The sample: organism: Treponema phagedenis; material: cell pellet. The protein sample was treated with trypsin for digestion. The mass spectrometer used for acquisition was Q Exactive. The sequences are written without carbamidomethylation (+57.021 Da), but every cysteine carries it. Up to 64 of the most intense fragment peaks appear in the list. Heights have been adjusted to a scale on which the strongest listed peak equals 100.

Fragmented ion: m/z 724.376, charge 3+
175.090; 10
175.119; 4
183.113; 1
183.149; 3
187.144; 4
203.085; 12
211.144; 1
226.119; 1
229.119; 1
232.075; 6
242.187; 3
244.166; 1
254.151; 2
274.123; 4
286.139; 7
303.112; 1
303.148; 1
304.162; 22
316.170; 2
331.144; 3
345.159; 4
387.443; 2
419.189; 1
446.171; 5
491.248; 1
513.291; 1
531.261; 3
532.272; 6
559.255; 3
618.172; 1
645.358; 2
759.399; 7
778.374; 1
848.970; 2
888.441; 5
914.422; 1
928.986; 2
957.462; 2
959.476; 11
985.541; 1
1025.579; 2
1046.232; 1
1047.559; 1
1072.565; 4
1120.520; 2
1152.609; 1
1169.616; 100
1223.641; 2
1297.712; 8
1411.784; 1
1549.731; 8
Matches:
1) AMICAVDLKPLAENIIDER - near certain
Calculated mass: 2170.1126 Da | From protein: Ribosomal RNA large subunit methyltransferase E (rlmE, A0AAF1DBA6) | Location: 66-84 | Termini: one end was not made by the enzyme | Order taken from the database: A1-M2, C4-L8
Peaks accounted for: 175.090 a(2) | 175.119 y(1) | 183.149 int PL-CO | 203.085 b(2) | 211.144 int PL | 229.119 int DL | 232.075 int CA | 242.187 int LK | 274.123 int IC | 286.139 int AVD | 304.162 y(2) | 316.170 b(3) | 331.144 int CAV | 345.159 int ICA | 419.189 y(3) | 446.171 int CAVD | 532.272 y(4) | 645.358 y(5) | 759.399 y(6) | 888.441 y(7) | 959.476 y(8) | 1072.565 y(9) | 1169.616 y(10) | 1297.712 y(11)